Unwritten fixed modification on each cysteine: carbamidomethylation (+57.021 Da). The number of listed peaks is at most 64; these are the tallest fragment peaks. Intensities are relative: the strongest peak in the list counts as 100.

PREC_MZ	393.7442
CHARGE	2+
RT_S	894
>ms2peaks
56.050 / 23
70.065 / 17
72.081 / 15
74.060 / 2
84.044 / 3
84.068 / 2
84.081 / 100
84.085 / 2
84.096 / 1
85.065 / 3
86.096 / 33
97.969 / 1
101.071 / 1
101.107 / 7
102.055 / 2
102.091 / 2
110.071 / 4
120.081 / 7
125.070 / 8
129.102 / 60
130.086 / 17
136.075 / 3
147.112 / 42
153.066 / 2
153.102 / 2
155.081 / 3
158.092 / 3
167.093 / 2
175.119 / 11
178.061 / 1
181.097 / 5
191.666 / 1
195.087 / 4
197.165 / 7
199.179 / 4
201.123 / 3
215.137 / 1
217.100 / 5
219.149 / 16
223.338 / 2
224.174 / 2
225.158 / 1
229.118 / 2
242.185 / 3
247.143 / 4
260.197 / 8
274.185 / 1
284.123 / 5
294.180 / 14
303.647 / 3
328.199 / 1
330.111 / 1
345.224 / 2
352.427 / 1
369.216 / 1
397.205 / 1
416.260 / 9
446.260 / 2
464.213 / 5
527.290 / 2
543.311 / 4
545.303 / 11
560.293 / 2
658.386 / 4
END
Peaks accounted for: [(84.081, "immonium K-NH3"), (86.096, "immonium L/I"), (175.119, "y1"), (545.303, "y5"), (416.260, "y4"), (101.107, "a1"), (658.386, "y6"), (84.044, "immonium E-H2O"), (242.185, "b2"), (158.092, "y1-NH3"), (345.224, "y3"), (527.290, "y5-H2O"), (224.174, "b2-H2O"), (102.055, "immonium E"), (225.158, "b2-NH3"), (328.199, "y3-NH3")]
Best candidate: KLEAGIR (0.80); alternatively something else (0.20)
Observed mass: 785.474 Da

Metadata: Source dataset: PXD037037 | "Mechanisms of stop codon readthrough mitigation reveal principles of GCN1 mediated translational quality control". The study's record names Caenorhabditis elegans and Homo sapiens. Protein digestion was performed with trypsin. The peptide ions were fragmented by HCD; the mass spectrometer was Q Exactive HF.